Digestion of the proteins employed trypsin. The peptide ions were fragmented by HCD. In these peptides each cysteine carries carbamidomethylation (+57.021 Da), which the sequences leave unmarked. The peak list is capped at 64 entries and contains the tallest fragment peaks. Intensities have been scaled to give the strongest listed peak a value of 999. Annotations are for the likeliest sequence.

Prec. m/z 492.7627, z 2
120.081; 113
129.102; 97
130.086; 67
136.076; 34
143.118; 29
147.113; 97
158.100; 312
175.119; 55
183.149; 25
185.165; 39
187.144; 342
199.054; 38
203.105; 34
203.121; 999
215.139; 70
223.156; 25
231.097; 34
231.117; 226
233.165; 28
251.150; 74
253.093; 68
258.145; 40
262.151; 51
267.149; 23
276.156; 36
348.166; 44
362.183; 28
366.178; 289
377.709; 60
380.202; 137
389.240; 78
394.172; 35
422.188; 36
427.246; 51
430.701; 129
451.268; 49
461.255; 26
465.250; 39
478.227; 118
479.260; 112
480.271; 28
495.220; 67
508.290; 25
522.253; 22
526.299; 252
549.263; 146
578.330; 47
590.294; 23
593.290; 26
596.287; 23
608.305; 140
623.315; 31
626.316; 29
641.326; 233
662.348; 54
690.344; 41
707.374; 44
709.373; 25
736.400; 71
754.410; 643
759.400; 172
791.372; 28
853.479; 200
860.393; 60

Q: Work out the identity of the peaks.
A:
* 147.113 = y1
* 276.156 = y2
* 389.240 = y3
* 526.299 = y4
* 641.326 = y5
* 754.410 = y6
* 377.709 = y6^2
* 853.479 = y7
* 427.246 = y7^2
* 231.117 = b2
* 596.287 = b5
* 709.373 = b6
* 129.102 = y1-H2O
* 130.086 = y1-NH3
* 258.145 = y2-H2O
* 508.290 = y4-H2O
* 623.315 = y5-H2O
* 736.400 = y6-H2O
* 203.121 = a2
* 223.156 = int(HL-CO)
* 251.150 = int(HL)
* 253.093 = int(N(deam)H)
* 366.178 = int(IN(deam)H)
* 479.260 = int(IN(deam)HL)
* 495.220 = int(N(deam)HLE)

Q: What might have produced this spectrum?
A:
#1 MVIN(deam)HLEK, secure

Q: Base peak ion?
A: The peak at m/z 203.121 is assigned to a2, which represents the first 2 residues (MV), charge 1+, minus CO.

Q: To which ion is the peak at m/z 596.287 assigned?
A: The peak at m/z 596.287 is the ion b5, which here means the first 5 residues (MVINH), charge 1+.